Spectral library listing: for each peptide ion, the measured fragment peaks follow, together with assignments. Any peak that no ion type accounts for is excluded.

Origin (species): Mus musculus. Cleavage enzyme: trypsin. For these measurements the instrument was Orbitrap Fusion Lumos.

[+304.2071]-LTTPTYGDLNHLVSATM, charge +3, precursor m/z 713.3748
110.071[6718] imm(H)
136.075[5444] imm(Y)
150.058[4397] y1
251.105[5454] y2
305.214[3015] cleaved tag
365.192[1236] internal LNH
390.303[1581] a1
418.298[5141] b1
501.335[1598] b2-H2O
519.345[3476] b2
602.382[3564] b3-H2O
620.393[9999] b3
800.483[2261] b5-H2O
818.493[3596] b5
963.546[1131] b6-H2O
1153.604[3552] b8
1266.688[1905] b9
1380.730[5610] b10
1489.795[2263] a11
1517.791[4973] b11
1630.874[1251] b12
1798.964[1715] b14-H2O
Confidence: 0.99

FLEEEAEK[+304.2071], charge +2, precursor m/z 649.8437
120.081[7717] imm(F)
173.092[397] internal EA-CO
201.087[730] internal EA
215.139[894] internal LE-CO
231.097[1257] internal EE-CO
233.165[9999] a2
241.082[2655] internal EE-H2O
243.134[1343] internal LE
259.092[2085] internal EE
261.159[3456] b2
305.214[1610] cleaved tag
312.119[597] internal EEA-H2O
330.129[385] internal EEA
370.124[1057] internal EEE-H2O
372.175[357] internal LEE
388.135[474] internal EEE
390.202[861] b3
451.319[6434] y1
562.351[1080] y2-H2O
580.362[3584] y2
762.431[632] y4-H2O
780.441[1969] y4
891.473[395] y5-H2O
909.483[863] y5
1038.523[553] y6
Confidence: 0.99

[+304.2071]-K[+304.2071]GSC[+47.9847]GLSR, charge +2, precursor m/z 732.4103
158.092[559] y1-NH3
175.119[3479] y1
244.140[386] y2-H2O
245.124[918] y2-NH3
262.151[6835] y2
305.214[937] cleaved tag
375.234[2312] y3
414.245[401] y4-H2O
415.229[328] y4-NH3
432.256[9999] y4
709.519[250] a1
727.302[385] y7
737.514[1178] b1
794.536[333] b2
853.571[373] a3
881.567[912] b3
Confidence: 0.90